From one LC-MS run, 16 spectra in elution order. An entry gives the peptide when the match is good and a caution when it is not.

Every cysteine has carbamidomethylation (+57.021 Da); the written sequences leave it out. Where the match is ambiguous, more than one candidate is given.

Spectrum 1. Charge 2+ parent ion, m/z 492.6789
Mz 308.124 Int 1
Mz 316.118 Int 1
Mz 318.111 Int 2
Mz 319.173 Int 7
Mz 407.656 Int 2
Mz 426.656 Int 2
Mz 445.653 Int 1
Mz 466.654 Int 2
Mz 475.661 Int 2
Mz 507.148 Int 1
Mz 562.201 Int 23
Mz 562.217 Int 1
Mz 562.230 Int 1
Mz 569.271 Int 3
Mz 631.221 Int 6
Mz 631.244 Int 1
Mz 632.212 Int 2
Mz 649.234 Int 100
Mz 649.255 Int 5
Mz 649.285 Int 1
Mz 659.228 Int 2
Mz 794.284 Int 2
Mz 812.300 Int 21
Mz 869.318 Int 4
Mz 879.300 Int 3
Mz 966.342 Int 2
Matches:
1. DGYSY[Phospho]GSR: 0.99
Elemental formula: C38H54N11O18P
Precursor mass error: +4.7 ppm
Share of listed intensity explained: 86%
Backbone bonds with an ion: 5 of 7
Order not fixed by the main ion series: G6-R8
Assignments: 649.23 y5; 562.20 y4; 812.30 y6; 319.17 y3; 631.22 y5-H2O; 869.32 y7; 632.21 y5-NH3; 794.28 y6-H2O; 318.11 b3-H2O; 316.12 y5-H2O^2; 308.12 a3

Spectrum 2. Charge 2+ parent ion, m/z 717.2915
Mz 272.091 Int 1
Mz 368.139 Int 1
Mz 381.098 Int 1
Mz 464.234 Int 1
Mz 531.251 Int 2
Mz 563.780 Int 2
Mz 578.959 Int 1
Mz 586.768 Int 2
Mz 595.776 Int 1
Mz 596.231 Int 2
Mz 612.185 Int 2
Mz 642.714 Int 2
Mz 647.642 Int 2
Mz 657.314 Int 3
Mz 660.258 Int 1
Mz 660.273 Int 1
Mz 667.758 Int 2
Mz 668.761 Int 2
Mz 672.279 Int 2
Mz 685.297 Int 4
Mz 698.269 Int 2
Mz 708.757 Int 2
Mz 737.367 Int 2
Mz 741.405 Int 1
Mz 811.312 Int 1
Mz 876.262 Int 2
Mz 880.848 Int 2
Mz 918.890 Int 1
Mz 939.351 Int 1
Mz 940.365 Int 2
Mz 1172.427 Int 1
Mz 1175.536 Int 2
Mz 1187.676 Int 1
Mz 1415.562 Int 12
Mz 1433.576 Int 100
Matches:
1. Y[Phospho]HTESLQNM[Oxidation]SK: 0.70
2. YHTES[Phospho]LQNM[Oxidation]SK: 0.10
3. YHT[Phospho]ESLQNM[Oxidation]SK: 0.05
Assignments for the first candidate: 1433.58 prec; 685.30 prec-CH4SO^2; 563.78 y10-CH4SO^2; 586.77 y10-H2O^2; 811.31 b6; 381.10 b2; 595.78 y10^2; 939.35 b7

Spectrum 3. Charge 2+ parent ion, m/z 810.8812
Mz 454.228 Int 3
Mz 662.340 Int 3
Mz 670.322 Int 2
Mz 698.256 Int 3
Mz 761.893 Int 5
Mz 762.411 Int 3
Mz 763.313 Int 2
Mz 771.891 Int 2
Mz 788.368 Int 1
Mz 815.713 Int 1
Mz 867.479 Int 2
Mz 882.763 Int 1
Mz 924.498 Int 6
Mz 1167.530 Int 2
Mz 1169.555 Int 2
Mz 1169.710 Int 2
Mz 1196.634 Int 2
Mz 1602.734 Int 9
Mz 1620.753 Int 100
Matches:
1. ENPLT[Phospho]QAVPKCQR: 0.60
Assignments: 1620.75 prec; 761.89 prec-H3PO4^2; 454.23 b4; 1167.53 y9; 763.31 b6

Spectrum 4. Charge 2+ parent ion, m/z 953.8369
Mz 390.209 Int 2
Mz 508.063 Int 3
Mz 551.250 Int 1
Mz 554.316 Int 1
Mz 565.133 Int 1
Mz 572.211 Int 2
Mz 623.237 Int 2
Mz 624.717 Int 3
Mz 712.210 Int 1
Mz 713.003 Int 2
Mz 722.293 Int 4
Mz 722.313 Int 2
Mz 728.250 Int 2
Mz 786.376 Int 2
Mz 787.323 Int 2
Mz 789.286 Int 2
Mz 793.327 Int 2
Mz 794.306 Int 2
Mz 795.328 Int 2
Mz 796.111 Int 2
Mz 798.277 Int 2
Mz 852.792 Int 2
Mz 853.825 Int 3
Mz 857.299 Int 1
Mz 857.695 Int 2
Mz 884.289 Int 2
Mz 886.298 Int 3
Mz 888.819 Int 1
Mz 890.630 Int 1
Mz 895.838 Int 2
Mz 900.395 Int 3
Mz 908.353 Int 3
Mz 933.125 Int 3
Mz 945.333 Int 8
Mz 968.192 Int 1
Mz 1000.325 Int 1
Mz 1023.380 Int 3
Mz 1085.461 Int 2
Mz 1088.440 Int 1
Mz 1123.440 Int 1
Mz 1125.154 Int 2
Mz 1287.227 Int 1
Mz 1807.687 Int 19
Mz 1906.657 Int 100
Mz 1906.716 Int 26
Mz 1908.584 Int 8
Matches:
1. MAEGGS[Phospho]GDVDDAGDCSGAR: 0.90
Elemental formula: C67H108N23O36PS2
Precursor mass error: +4.5 ppm
Share of listed intensity explained: 50%
Backbone bonds with an ion: 6 of 18
Order not fixed by the main ion series: M1-A2, E3-V9, G13-C15, S16-R19
Assignments: 1906.66 prec; 722.29 y7; 1023.38 y10; 908.35 y9; 884.29 b9; 390.21 y4; 572.21 b7-H3PO4; 793.33 y8; 852.79 y17^2

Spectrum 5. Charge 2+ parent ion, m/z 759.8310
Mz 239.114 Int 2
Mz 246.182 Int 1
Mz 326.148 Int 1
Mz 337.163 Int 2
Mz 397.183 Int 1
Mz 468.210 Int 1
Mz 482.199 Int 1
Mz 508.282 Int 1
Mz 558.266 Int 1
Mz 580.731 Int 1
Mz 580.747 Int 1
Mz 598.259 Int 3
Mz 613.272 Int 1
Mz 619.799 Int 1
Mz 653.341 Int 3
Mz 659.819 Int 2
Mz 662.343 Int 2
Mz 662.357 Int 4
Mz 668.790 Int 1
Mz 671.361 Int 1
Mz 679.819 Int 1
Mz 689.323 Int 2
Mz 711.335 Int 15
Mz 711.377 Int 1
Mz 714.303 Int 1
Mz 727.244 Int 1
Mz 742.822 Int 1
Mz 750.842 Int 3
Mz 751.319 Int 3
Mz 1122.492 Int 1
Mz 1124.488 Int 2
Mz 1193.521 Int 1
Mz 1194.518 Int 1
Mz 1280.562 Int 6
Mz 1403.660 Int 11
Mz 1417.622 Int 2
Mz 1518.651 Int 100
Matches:
1. THSASFY[Phospho]SVSQPK: 0.65
2. THSASFYS[Phospho]VSQPK: 0.10
3. THSASFYSVS[Phospho]QPK: 0.05
4. THSAS[Phospho]FYSVSQPK: 0.05
Assignments for the first candidate: 1280.56 y11; 751.32 prec-NH3^2; 750.84 prec-H2O^2; 239.11 b2; 1417.62 y12; 613.27 b6-H2O; 326.15 b3; 1194.52 y10 iso1; 397.18 b4; 1193.52 y10; 1122.49 y9

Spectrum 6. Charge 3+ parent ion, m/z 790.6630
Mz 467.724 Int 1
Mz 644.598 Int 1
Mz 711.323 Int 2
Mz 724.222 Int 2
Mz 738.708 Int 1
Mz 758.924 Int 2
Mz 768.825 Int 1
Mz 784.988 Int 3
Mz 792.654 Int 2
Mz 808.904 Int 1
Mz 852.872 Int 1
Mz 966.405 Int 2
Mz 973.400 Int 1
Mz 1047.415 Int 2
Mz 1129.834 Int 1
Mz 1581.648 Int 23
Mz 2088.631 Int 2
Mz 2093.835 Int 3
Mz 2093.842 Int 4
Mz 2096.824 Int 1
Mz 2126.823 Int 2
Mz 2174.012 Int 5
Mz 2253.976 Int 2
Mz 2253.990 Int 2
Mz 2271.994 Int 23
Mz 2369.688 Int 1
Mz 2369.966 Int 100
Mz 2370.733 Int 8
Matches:
1. DVLLS[Phospho]SSS[Phospho]RTDDHHGTEEPK: 0.15
2. DVLLS[Phospho]S[Phospho]SSRTDDHHGTEEPK: 0.15
3. DVLLS[Phospho]SS[Phospho]SRTDDHHGTEEPK: 0.10
4. DVLLSS[Phospho]SS[Phospho]RTDDHHGTEEPK: 0.05
Assignments for the first candidate: 2369.97 prec; 784.99 prec-NH3^3; 2126.82 b18; 711.32 y12^2; 467.72 y8^2

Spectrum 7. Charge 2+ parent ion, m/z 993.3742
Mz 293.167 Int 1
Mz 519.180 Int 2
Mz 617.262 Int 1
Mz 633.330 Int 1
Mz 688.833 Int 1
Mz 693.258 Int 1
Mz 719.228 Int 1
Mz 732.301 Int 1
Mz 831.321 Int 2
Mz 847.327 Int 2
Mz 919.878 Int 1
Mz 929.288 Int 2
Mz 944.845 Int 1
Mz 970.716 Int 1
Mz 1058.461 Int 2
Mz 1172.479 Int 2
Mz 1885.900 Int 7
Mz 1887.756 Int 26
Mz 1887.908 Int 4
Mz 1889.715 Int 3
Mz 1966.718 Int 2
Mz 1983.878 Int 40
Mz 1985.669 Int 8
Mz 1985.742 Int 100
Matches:
1. GGS[Phospho]DDSSKDPIDVNY[Phospho]EK: 0.35
2. GGSDDSS[Phospho]KDPIDVNY[Phospho]EK: 0.25
3. GGSDDS[Phospho]SKDPIDVNY[Phospho]EK: 0.25
Assignments for the first candidate: 1985.74 prec; 929.29 b9; 847.33 y6; 519.18 y3; 831.32 b9-H3PO4; 1172.48 y9; 732.30 y5

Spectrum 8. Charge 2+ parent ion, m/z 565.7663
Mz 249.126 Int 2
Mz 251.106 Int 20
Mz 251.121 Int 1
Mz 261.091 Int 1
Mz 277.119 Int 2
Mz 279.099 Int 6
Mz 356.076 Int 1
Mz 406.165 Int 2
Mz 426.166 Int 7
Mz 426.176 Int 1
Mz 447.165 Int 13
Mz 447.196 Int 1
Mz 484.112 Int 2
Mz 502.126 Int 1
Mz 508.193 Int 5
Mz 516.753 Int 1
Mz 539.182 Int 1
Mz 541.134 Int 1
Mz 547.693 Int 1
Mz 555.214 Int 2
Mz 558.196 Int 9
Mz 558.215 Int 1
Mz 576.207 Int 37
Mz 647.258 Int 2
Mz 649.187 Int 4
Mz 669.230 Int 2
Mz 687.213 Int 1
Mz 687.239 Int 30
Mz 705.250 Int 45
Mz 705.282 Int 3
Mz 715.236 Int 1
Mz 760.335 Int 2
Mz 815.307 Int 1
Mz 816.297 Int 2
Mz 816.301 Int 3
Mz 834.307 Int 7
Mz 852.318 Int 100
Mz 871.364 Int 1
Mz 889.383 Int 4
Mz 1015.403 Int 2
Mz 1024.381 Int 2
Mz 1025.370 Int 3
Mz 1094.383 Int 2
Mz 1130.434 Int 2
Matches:
1. LQELS[Phospho]AAYR: 0.80
2. LQELSAAY[Phospho]R: 0.10
Assignments for the first candidate: 889.38 y7; 705.28 b6-NH3; 647.26 y5; 760.34 y6; 871.36 y7-H2O

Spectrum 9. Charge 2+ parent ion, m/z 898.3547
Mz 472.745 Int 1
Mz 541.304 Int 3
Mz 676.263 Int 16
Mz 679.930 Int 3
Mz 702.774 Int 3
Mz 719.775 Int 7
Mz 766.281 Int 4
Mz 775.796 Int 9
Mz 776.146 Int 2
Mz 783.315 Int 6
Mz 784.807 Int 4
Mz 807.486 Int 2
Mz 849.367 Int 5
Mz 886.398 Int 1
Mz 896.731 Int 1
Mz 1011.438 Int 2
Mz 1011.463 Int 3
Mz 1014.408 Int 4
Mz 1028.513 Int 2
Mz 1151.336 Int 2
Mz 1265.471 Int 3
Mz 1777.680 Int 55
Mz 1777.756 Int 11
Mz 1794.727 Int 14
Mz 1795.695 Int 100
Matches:
1. EVESPY[Phospho]EVHDY[Phospho]IR: 0.90
Elemental formula: C73H108N18O31P2
Precursor mass error: +2.5 ppm
Share of listed intensity explained: 58%
Backbone bonds with an ion: 5 of 12
Order not fixed by the main ion series: E1-E3, P5-Y6, E7-V8, H9-D10, Y11-R13
Assignments: 1795.70 prec; 676.26 y9^2; 775.80 y11-NH3^2; 719.78 y10^2; 783.32 y5; 849.37 prec-H3PO4^2; 766.28 y5-NH3; 1265.47 b10; 1011.44 y7

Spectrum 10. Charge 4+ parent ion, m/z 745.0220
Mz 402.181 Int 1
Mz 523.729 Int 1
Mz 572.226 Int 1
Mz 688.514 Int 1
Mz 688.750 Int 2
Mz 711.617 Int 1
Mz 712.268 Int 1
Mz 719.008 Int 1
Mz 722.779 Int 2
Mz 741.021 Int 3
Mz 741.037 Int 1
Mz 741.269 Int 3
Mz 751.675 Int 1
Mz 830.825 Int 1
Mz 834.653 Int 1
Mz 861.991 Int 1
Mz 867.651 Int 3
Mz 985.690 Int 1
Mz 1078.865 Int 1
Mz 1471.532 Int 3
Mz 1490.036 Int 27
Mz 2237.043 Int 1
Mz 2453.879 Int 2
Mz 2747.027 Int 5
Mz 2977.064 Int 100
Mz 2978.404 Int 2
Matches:
1. DDFFY[Phospho]EDRNHDDWSHDY[Phospho]DNRR: 0.40
2. DDFFY[Phospho]EDRNHDDWS[Phospho]HDYDNRR: 0.10
3. DDFFYEDRNHDDWS[Phospho]HDY[Phospho]DNRR: 0.05
Assignments for the first candidate: 2977.06 prec; 2747.03 y19; 1078.87 b16-H2O^2

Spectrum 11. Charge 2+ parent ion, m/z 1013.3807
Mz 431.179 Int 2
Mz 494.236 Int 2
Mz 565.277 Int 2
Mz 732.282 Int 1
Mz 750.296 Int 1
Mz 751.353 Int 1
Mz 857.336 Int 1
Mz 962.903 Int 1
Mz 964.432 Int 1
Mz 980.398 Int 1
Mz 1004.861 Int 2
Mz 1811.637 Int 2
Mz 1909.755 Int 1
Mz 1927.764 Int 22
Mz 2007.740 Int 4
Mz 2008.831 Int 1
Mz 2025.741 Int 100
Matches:
1. VDSEGDFS[Phospho]ENDDAAGDFR: 0.90
Elemental formula: C79H113N22O39P
Precursor mass error: +9.6 ppm
Share of listed intensity explained: 78%
Backbone bonds with an ion: 6 of 17
Order not fixed by the main ion series: V1-D2, S3-E4, G5-F7, S8-E9, N10-A13, G15-R18
Assignments: 2025.74 prec; 565.28 y5; 1004.86 prec-NH3^2; 494.24 y4; 1811.64 y16; 431.18 b4; 750.30 b7; 980.40 y9; 857.34 y16-H3PO4^2; 732.28 b7-H2O

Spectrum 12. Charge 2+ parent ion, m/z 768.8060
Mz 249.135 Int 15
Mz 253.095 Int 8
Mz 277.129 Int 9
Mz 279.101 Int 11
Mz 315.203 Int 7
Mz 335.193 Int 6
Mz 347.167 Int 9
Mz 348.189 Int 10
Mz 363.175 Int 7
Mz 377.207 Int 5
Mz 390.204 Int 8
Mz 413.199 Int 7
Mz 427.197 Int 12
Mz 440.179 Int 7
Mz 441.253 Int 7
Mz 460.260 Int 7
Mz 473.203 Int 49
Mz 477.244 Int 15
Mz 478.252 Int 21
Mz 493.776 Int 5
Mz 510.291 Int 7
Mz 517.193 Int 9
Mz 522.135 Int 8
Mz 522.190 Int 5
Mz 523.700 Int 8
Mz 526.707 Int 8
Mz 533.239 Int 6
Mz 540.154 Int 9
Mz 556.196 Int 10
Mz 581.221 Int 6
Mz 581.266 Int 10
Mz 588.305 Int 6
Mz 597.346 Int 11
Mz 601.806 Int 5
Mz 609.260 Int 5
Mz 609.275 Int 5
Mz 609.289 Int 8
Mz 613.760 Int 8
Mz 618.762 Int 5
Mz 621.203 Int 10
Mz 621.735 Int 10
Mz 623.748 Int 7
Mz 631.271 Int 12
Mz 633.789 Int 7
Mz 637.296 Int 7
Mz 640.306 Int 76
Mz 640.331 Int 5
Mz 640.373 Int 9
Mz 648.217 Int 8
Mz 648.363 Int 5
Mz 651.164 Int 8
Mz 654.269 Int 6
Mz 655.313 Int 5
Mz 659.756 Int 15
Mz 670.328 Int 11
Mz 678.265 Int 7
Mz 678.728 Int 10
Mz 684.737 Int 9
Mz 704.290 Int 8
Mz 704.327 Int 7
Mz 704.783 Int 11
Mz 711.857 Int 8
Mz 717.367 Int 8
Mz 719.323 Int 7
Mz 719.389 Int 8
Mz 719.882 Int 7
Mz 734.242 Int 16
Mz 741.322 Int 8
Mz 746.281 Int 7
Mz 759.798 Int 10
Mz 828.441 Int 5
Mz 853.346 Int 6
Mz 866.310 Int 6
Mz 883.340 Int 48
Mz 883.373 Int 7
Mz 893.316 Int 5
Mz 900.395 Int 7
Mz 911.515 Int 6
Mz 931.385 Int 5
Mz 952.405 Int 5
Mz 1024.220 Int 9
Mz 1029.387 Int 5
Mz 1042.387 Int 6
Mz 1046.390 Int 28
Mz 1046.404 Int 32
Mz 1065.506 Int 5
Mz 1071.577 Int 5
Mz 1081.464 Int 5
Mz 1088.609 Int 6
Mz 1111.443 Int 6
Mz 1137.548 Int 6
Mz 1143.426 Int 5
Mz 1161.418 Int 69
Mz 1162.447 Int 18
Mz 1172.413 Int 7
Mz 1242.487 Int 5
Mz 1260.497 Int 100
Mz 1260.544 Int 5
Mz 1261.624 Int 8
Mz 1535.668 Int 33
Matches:
1. EFVDYY[Phospho]YSTNR: 0.98
Elemental formula: C67H90N15O25P
Precursor mass error: +0.3 ppm
Share of listed intensity explained: 41%
Backbone bonds with an ion: 8 of 10
Order not fixed by the main ion series: T9-R11
Assignments: 1260.50 y9; 640.31 y5; 1161.42 y8; 473.20 b4-H2O; 883.34 y6; 1046.40 y7; 477.24 y4; 348.19 a3; 621.74 y9-H2O^2; 759.80 prec-H2O^2; 523.70 y7^2; 704.29 y10^2; 390.20 y3; 581.22 y8^2; 654.27 b5; 866.31 y6-NH3; 1029.39 y7-NH3; 1242.49 y9-H2O; 1143.43 y8-H2O

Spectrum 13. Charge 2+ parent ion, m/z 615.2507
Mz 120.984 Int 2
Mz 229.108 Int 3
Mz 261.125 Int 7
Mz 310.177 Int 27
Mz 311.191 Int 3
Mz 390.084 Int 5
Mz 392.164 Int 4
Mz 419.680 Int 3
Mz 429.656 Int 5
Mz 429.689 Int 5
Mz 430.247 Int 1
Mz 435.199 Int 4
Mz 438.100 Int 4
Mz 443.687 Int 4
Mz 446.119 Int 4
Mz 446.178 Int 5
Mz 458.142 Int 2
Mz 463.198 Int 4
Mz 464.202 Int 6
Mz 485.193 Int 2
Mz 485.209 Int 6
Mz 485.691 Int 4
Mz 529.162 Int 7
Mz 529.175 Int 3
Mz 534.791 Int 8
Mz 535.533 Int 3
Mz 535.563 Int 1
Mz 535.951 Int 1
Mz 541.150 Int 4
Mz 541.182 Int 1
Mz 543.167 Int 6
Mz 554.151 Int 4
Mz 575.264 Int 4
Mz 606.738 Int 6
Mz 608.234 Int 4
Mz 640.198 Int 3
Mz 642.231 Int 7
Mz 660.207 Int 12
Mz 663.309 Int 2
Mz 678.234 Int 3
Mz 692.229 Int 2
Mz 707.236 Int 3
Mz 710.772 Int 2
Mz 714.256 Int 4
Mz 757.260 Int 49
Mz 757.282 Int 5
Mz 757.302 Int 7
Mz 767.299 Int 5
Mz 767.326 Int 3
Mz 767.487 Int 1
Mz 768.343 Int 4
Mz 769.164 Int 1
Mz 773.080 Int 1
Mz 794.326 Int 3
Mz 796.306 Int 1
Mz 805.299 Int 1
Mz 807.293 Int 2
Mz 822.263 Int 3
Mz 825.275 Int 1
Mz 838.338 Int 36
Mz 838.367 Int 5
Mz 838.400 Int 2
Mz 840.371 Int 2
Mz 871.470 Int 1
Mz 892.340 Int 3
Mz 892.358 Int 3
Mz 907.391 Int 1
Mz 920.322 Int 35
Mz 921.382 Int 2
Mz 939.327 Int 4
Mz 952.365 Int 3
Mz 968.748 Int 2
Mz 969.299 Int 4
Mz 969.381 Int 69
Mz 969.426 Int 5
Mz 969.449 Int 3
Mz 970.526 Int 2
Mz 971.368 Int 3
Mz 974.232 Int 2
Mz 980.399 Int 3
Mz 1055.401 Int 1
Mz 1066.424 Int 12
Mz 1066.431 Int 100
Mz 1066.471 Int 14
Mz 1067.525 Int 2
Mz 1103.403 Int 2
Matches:
1. YPMAY[Phospho]VDYK: 0.99
Elemental formula: C55H77N10O18PS
Precursor mass error: -0.6 ppm
Share of listed intensity explained: 60%
Backbone bonds with an ion: 6 of 8
Order not fixed by the main ion series: Y5-V6, Y8-K9
Assignments: 1066.43 y8; 969.38 y7; 757.26 int(PMAY[Phospho]VD); 838.34 y6; 920.32 b7; 310.18 y2; 642.23 int(PMAY[Phospho]V); 261.13 b2; 606.74 prec-NH3^2; 543.17 int(PMAY[Phospho]); 767.30 y5; 463.20 b4; 392.16 b3; 419.68 y6^2; 952.37 y7-NH3; 485.19 y7^2; 805.30 b6

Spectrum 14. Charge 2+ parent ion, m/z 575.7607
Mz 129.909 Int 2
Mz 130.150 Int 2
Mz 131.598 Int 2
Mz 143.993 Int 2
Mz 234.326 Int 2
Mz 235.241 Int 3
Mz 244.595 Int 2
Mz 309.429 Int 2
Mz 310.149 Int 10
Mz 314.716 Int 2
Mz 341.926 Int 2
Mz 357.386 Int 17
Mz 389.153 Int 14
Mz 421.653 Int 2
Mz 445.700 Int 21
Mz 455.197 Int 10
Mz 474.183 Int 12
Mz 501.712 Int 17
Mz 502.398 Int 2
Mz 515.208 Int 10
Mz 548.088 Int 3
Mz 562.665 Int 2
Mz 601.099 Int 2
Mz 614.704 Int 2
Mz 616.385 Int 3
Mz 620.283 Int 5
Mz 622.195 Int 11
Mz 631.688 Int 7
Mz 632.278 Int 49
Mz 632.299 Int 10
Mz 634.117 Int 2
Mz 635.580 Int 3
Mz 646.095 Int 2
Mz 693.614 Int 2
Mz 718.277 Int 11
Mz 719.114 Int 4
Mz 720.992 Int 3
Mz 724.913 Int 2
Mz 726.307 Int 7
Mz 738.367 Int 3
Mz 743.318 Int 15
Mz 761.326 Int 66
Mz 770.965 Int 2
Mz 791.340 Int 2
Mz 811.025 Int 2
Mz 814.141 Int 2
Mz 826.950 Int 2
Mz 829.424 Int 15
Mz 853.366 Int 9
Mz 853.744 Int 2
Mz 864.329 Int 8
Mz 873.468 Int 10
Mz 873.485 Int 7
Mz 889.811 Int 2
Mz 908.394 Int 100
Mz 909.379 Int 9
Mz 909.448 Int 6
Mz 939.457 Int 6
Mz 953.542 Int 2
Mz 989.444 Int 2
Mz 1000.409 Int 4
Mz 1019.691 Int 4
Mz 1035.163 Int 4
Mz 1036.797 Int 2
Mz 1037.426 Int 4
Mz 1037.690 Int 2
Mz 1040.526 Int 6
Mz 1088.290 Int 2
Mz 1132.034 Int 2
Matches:
1. LEFETY[Phospho]LR: 0.98
Elemental formula: C50H76N11O18P
Precursor mass error: -3.4 ppm
Share of listed intensity explained: 46%
Backbone bonds with an ion: 5 of 7
Order not fixed by the main ion series: Y6-R8
Assignments: 908.39 y6; 761.33 y5; 632.28 y4; 445.70 y6-H2O^2; 743.32 y5-H2O; 620.28 b5; 1037.43 y7

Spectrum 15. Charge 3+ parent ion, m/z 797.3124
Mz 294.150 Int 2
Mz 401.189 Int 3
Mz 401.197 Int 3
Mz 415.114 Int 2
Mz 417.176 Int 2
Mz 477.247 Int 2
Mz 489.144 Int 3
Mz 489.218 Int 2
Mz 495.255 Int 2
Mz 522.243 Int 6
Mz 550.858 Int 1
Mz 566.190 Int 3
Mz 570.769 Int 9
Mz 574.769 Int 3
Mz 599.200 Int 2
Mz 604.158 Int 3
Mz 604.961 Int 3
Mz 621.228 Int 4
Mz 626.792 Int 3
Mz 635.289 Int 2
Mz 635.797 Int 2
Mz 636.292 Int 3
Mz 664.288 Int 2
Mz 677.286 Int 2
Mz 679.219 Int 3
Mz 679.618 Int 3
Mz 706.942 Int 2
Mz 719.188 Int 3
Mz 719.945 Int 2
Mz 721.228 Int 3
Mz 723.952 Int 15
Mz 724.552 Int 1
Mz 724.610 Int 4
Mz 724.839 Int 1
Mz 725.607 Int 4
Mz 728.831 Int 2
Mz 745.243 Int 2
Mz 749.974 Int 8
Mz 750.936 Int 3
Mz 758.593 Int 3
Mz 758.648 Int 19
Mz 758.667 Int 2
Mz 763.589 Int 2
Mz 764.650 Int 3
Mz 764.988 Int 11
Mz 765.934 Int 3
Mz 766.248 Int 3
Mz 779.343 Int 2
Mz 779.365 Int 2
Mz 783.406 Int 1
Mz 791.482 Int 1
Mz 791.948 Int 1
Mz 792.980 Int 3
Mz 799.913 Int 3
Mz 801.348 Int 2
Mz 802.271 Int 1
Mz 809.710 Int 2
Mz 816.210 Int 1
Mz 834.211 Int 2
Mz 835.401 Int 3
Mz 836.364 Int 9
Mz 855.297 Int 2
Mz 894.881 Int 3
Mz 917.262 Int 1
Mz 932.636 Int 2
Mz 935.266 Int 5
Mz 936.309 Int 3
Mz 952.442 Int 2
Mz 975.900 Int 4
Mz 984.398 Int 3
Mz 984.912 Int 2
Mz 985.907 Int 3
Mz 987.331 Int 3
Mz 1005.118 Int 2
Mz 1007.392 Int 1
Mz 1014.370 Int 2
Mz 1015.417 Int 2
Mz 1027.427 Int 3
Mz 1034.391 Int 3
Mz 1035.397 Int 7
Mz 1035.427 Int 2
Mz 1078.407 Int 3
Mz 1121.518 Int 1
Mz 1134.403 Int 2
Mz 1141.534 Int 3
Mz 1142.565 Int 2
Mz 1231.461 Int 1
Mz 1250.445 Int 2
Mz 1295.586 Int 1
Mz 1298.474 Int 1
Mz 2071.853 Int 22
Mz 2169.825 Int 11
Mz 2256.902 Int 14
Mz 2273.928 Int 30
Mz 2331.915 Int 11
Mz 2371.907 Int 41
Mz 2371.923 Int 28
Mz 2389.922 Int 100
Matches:
1. GY[Phospho]TSDDDTWEPEIHLEDCK: 0.65
2. GYTS[Phospho]DDDTWEPEIHLEDCK: 0.35
Assignments for the first candidate: 2071.85 y17-H2O; 570.77 y9^2; 836.36 y13^2; 522.24 y8^2; 935.27 b8; 764.65 prec-H3PO4^3; 401.19 y6^2; 626.79 y10-NH3^2; 719.19 b6; 604.16 b5; 489.14 b4; 985.91 y16-H2O^2; 635.80 y10^2 iso1; 635.29 y10^2; 664.29 y5; 834.21 b7; 801.35 y6; 917.26 b8-H2O; 816.21 b7-H2O

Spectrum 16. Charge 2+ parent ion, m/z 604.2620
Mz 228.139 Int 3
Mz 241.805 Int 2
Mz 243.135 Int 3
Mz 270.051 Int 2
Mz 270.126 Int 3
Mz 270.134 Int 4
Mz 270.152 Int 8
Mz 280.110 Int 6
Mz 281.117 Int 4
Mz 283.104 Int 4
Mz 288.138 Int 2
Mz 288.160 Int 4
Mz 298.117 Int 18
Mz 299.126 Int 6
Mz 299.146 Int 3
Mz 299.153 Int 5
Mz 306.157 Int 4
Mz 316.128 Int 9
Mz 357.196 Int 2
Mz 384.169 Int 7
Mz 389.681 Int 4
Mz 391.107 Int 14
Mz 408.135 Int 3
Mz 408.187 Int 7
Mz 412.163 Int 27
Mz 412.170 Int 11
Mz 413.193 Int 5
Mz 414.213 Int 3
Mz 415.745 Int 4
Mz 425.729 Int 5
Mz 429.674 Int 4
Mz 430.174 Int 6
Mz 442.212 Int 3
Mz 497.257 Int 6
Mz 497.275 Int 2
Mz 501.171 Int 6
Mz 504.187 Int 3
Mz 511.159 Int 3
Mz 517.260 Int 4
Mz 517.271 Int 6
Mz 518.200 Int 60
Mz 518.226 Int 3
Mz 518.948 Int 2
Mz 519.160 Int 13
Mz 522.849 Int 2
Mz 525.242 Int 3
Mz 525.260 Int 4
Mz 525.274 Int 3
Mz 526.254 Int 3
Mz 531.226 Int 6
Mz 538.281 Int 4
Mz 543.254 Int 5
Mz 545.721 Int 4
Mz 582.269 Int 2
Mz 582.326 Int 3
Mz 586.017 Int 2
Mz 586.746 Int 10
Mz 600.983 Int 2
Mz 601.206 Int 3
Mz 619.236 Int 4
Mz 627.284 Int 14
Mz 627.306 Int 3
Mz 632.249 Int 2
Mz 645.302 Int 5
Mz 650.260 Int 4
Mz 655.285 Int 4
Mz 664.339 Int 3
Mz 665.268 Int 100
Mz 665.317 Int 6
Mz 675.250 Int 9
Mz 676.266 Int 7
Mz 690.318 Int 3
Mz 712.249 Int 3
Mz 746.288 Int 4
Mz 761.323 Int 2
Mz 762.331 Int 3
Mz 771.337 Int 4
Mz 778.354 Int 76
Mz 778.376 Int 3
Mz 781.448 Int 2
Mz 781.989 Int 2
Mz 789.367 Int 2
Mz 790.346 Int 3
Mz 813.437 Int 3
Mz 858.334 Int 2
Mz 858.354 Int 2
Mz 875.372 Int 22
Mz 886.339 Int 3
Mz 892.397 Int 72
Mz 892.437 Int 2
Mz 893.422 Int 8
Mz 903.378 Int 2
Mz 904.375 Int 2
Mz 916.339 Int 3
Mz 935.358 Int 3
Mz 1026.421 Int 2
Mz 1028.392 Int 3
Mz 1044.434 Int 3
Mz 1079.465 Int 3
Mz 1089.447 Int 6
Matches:
1. EWNLFY[Phospho]QK: 0.99
Elemental formula: C55H75N12O17P
Precursor mass error: -1.3 ppm
Share of listed intensity explained: 60%
Backbone bonds with an ion: 4 of 7
Order not fixed by the main ion series: E1-W2, Y6-K8
Assignments: 665.27 y4; 778.35 y5; 892.40 y6; 518.20 y3; 412.16 b3-H2O; 875.37 y6-NH3; 298.12 b2-H2O; 391.11 int(FY[Phospho]); 519.16 int(FY[Phospho]Q); 316.13 b2; 430.17 b3; 531.23 y7-NH3^2; 501.17 y3-NH3; 543.25 b4; 389.68 y5^2; 525.24 b4-H2O; 414.21 int(WNL); 504.19 int(LFY[Phospho]); 690.32 b5; 916.34 b6-NH3; 288.14 a2; 632.25 int(LFY[Phospho]Q); 761.32 y5-NH3

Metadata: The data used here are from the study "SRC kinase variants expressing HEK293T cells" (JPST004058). Sample species: Homo sapiens. Lysate digested with EasyPep Mini kit; phosphopeptides enriched with High-Select TiO2 kit; LC-MS/MS. Digested with trypsin.